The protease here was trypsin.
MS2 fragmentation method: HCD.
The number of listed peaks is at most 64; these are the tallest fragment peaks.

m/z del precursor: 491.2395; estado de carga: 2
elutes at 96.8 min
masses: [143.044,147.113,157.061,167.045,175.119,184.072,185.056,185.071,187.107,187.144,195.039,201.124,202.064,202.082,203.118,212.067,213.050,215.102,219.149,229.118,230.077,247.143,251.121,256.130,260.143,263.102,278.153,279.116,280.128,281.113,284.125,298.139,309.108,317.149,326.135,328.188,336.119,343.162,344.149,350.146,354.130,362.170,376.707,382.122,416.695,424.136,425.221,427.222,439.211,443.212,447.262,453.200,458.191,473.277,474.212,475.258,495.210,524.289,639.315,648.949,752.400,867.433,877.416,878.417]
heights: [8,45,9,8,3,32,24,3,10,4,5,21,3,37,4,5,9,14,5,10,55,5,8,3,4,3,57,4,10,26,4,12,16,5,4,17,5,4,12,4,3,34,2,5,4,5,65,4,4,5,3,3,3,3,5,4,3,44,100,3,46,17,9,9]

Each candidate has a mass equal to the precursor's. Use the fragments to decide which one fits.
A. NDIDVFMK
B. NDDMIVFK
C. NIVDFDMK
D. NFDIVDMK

Candidate A. Matching b and y ions: 11 for A, 5 for B, 3 for C and 3 for D.

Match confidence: 99%
Fragment assignments:
147.113: y1
187.107: int DV-CO
201.124: int DI-CO
202.082: a2
212.067: b2-H2O
213.050: b2-NH3
215.102: int DV
219.149: int VF-CO
229.118: int DI
230.077: b2
247.143: int VF
251.121: int FM-CO
260.143: y2-H2O
278.153: y2
279.116: int FM
326.135: b3-NH3
328.188: int IDV
343.162: b3
362.170: int DVF
376.707: y6++
425.221: y3
443.212: int DIDV
458.191: b4
475.258: int IDVF
524.289: y4
639.315: y5
752.400: y6
867.433: y7